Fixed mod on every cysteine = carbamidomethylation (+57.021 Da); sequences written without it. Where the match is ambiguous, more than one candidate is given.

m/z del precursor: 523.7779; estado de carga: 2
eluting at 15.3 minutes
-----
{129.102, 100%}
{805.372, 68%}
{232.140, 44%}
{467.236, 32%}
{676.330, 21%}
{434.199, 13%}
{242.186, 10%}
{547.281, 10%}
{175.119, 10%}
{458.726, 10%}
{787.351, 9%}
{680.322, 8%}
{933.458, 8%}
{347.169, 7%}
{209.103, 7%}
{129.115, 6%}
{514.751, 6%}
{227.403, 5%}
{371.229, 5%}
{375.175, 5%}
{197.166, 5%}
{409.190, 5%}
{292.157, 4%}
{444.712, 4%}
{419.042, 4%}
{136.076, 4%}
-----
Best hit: IKEELSN[+0.9840]GR
Assignment confidence: 0.99
Elemental formula: C43H75N13O17 | Calculated mass: 1045.5404 Da | Error: +0.8 ppm | Bonds covered: 8 of 8 | Source protein: Protein translocase subunit SecD (secD, P0AG91) | Organism: Escherichia coli | Measured neutral mass: 1045.541 Da
Fragment annotation:
ion	m/z
y1	175.119
y2	232.140
y3	347.169
y4	434.199
y5	547.281
y6	676.330
y7	805.372
y8	933.458
y8(2+)	467.236
b2	242.186
b3	371.229
y7-H2O	787.351
y8-NH3(2+)	458.726
imm(R)	129.115

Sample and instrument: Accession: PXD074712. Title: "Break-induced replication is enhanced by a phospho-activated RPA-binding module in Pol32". The study's record names Escherichia coli and Saccharomyces cerevisiae. Digested with trypsin. Mass spectrometer Orbitrap Exploris 480, fragmentation HCD.